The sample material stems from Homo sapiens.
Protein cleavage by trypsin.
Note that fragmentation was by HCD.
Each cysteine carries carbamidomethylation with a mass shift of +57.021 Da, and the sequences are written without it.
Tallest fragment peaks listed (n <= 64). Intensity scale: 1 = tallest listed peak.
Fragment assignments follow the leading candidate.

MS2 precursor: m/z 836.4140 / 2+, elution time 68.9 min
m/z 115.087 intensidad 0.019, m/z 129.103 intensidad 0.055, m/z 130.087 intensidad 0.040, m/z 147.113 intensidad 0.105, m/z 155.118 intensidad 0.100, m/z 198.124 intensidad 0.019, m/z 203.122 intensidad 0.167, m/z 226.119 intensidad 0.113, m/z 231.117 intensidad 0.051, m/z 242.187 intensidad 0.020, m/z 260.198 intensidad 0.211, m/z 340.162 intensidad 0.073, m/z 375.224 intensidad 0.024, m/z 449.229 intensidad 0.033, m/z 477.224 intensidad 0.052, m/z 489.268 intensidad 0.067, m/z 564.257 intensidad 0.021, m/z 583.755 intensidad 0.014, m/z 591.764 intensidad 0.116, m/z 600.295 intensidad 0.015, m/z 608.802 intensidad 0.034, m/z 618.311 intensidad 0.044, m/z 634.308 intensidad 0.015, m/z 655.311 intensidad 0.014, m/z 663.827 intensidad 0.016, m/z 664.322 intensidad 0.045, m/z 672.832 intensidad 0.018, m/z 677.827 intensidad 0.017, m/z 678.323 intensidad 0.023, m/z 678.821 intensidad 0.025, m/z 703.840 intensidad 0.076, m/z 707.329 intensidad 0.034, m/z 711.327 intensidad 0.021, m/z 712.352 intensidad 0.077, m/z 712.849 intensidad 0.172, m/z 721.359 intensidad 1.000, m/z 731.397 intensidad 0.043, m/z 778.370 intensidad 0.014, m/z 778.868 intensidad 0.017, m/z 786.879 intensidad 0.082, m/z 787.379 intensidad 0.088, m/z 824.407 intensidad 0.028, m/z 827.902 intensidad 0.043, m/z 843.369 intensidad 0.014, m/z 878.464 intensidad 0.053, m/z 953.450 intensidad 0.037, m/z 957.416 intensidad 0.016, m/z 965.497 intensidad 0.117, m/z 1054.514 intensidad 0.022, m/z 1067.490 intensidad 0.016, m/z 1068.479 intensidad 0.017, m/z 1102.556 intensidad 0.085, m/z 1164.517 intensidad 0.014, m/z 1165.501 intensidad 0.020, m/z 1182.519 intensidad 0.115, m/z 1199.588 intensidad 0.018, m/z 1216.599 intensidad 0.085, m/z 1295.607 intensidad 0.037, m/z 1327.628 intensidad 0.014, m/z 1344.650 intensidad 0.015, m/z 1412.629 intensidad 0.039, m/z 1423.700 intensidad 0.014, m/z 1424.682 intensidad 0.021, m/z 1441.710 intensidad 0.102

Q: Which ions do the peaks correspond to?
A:
* 147.113 = y1 +K
* 260.198 = y2 +L
* 375.224 = y3 +D
* 489.268 = y4 +N
* 618.311 = y5 +E
* 731.397 = y6 +L
* 878.464 = y7 +F
* 965.497 = y8 +S
* 1102.556 = y9 +H
* 1216.599 = y10 +N
* 608.802 = y10^2
* 1344.650 = y11 +Q
* 672.832 = y11^2
* 1441.710 = y12 +P
* 721.359 = y12^2
* 786.879 = y13^2 +M
* 231.117 = b2 +VM
* 707.329 = b6
* 1054.514 = b9 +SFL
* 1412.629 = b12 +END
* 129.103 = y1-18
* 130.087 = y1-17
* 242.187 = y2-18
* 600.295 = y5-18
* 1327.628 = y11-17
* 663.827 = y11-18^2
* 664.322 = y11-17^2
* 1423.700 = y12-18
* 1424.682 = y12-17
* 712.352 = y12-18^2
* 712.849 = y12-17^2
* 778.370 = y13-17^2
* 203.122 = a2
* 827.902 = parent-17^2
* 198.124 = internal-PQ-28
* 226.119 = internal-PQ
* 340.162 = internal-PQN
* 477.224 = internal-PQNH
* 564.257 = internal-PQNHS
* 711.327 = internal-PQNHSF
* 778.868 = y13-17^2 iso1
* 787.379 = y13^2 iso1

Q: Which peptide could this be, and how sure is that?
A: VMPQNHSFLENDLK
Estimated probability: 99%

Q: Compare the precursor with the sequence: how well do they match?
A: That is an error of +2.9 ppm, since the calculated m/z is 836.4116.

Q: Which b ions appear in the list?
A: b2, b6, b9 and b12.

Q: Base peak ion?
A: The m/z 721.359 peak is y12^2, meaning the last 12 residues (PQNHSFLENDLK), charge 2+.